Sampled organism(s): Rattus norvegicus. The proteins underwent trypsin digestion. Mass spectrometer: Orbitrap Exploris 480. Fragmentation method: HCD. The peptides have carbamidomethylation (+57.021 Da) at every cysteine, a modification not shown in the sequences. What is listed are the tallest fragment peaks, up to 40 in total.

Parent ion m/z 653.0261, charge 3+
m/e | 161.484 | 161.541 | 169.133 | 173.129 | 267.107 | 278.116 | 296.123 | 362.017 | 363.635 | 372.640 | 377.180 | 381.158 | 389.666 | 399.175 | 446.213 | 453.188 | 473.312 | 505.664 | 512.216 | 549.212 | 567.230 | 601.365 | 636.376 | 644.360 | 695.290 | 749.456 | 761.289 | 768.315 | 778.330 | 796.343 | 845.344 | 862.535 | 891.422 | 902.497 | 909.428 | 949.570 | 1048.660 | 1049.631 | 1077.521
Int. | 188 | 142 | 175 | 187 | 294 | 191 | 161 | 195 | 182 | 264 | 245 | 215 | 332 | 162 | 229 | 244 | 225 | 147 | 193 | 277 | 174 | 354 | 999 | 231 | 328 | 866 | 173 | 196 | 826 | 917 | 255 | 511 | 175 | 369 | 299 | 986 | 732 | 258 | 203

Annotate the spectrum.
y4 473.312, y5 636.376, y6 749.456, y7 862.535, y8 949.570, y9 1048.660, b2 267.107, b3 453.188, b4 567.230, b5 695.290, b6 796.343, b7 909.428, b4-H2O 549.212, b6-H2O 778.330, b6-H2O++ 389.666, b7-H2O 891.422, b7-H2O++ 446.213, b9-H2O 1077.521, int. YN 278.116, int. YNV 377.180

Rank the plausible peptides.
EHWNQTIVSLIYNVLK
Reliability: 99%
Runners-up: none close